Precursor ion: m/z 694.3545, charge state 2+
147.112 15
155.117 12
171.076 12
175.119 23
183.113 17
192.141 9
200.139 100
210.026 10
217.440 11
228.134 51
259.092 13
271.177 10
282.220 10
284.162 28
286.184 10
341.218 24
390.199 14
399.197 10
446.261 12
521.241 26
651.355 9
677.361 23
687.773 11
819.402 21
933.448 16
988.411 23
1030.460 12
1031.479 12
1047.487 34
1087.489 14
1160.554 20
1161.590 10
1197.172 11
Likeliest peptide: NLINNGLQMNEK, 99%
Calculated monoisotopic mass: 1386.6925 Da | Matched intensity: 51% | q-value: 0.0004 | Measured neutral mass: 1386.694 Da | Order taken from the database: N1-L2, G6-Q8, N10-E11
Ion assignments: {"a2": 200.139, "b2": 228.134, "y9": 1047.487, "y4": 521.241, "b3": 341.218, "y7": 819.402, "y8": 933.448, "y1": 147.112, "y3": 390.199, "y9-NH3": 1030.460, "int. INNG": 399.197}

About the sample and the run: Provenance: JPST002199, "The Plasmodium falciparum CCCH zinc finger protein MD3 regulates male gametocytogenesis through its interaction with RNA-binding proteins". Conditions of this sample: organism: Plasmodium falciparum. Digestion enzyme: trypsin. Fragmentation was carried out by HCD.